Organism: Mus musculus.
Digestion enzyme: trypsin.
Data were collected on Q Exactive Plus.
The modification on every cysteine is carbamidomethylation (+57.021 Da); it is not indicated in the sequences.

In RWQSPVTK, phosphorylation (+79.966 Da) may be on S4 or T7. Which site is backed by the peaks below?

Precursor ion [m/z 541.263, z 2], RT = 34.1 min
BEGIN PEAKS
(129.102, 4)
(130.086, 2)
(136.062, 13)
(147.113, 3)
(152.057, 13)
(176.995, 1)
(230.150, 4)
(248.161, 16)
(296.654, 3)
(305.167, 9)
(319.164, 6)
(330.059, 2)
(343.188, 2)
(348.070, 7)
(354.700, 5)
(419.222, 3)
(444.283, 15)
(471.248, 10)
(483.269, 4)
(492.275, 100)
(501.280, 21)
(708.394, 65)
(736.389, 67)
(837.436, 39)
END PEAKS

Placement on S4 fits y2 at 248.161 and y4 at 444.283; placement on T7 does not. So it is S4: RWQS(ph)PVTK.

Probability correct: 0.99
Matched peaks: 129.102 (y1-H2O), 130.086 (y1-NH3), 147.113 (y1), 230.150 (y2-H2O), 248.161 (y2), 319.164 (b5-H3PO4 2+), 343.188 (b2), 419.222 (b7-H3PO4 2+), 444.283 (y4), 471.248 (b3), 492.275 (parent-H3PO4 2+), 736.389 (b6-H3PO4), 837.436 (b7-H3PO4)